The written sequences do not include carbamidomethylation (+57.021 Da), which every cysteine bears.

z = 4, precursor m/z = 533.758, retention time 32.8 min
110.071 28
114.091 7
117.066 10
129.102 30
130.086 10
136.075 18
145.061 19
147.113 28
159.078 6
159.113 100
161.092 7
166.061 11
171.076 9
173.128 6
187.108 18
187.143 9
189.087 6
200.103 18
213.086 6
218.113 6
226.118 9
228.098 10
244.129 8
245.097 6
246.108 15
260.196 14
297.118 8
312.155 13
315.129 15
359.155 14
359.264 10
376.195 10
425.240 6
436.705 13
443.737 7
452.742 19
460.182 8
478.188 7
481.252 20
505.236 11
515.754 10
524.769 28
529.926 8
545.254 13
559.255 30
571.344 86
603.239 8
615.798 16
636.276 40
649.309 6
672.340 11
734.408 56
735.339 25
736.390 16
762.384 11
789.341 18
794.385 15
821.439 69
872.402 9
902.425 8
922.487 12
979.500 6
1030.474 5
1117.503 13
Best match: SVDKDPM[Oxidation]LLSGTHVMEGSGR [almost certain, 99%]
Formula: C87H146N26O32S2 | Monoisotopic mass: 2131.0038 Da | Share of listed intensity explained: 41% | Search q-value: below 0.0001
Peak assignments: 376.195 y(4); 505.236 y(5); 636.276 y(6); 735.339 y(7); 872.402 y(8); 436.705 y(8)++; 1030.474 y(10); 1117.503 y(11); 559.255 y(11)++; 615.798 y(12)++; 672.340 y(13)++; 794.385 y(15)++; 529.926 y(15)+++; 649.309 y(18)+++; 187.108 b(2); 545.254 b(5); 789.341 b(7); 902.425 b(8); 762.384 y(15)-CH4SO++; 159.113 a(2); 228.098 int(SGT-H2O); 246.108 int(SGT); 359.155 int(DKD); 110.071 imm H

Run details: Organisms in this study: Homo sapiens and Mus musculus. Sample details: strain: C57BL/6; material: cerebellum; genotype: wild type; extract: whole tissue lysate (8 M urea); method: Orbitrap Exploris 480. The peptides result from digestion with trypsin. Fragmentation used: HCD.